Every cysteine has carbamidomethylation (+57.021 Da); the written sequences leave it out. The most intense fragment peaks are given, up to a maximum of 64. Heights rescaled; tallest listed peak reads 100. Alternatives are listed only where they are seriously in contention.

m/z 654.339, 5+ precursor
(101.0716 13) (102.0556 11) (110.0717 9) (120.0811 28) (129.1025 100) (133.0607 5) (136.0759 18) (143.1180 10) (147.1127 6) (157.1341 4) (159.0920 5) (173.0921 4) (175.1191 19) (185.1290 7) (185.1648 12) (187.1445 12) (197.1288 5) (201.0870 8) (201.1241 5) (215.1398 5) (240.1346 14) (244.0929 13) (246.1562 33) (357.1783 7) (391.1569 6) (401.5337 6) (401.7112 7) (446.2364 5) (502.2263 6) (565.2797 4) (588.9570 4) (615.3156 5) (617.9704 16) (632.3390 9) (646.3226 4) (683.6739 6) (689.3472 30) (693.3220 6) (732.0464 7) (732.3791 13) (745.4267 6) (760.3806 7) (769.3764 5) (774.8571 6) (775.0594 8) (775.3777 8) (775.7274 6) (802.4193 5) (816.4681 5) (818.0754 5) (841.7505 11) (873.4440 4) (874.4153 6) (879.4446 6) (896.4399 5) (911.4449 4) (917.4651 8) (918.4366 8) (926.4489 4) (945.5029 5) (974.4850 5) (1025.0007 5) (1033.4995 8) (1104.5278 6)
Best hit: KFDQLLAEEKTISAKYAEERDRAEAEAR (prob. 0.99)
Modified residues: none; Molecular formula: C140H227N41O49; Theoretical neutral mass: 3266.6531 Da; Source protein: Myosin-9 (MYH9, P35579); Location: 1445-1472; Organism: Homo sapiens; Precursor neutral mass: 3266.659 Da; Residues whose order the peaks leave open: K1-L5, T11-I12, K15-E18, R20-D21, A23-E24, A25-E26
Peaks accounted for:
m/z 101.0716: immonium Q
m/z 102.0556: immonium E
m/z 120.0811: immonium F
m/z 136.0759: immonium Y
m/z 157.1341: LA-CO internal
m/z 173.0921: AE-CO internal
m/z 175.1191: y1
m/z 185.1290: LA internal
m/z 187.1445: TI-CO internal
m/z 197.1288: TI-H2O internal
m/z 201.0870: AE internal
m/z 201.1241: IS internal
m/z 215.1398: TI internal
m/z 244.0929: DQ internal
m/z 246.1562: y2
m/z 357.1783: DQL internal
m/z 401.5337: y10+++
m/z 401.7112: y7++
m/z 446.2364: y4
m/z 502.2263: b4-NH3
m/z 565.2797: y14+++
m/z 588.9570: y15+++
m/z 615.3156: b5-NH3
m/z 617.9704: y16+++
m/z 632.3390: b5
m/z 646.3226: y6
m/z 689.3472: y18+++
m/z 693.3220: y12-NH3++
m/z 732.0464: y19+++
m/z 732.3791: b19+++
m/z 745.4267: b6
m/z 774.8571: y13-NH3++
m/z 775.0594: y20+++
m/z 802.4193: y7
m/z 816.4681: b7
m/z 818.0754: y21+++
m/z 841.7505: y22+++
m/z 874.4153: y15-NH3++
m/z 879.4446: y23+++
m/z 926.4489: y16++
m/z 945.5029: b8
m/z 974.4850: y17-NH3++
m/z 1025.0007: y18-NH3++

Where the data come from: organism=Homo sapiens. Experimental condition: material: peripheral blood mononuclear cells; treatment: inflammatory stimulation; extract: cytoplasmic protein fraction; method: Q Exactive, shotgun LC-MS/MS. Peptides were produced with trypsin as the protease. Which fragmentation method? HCD.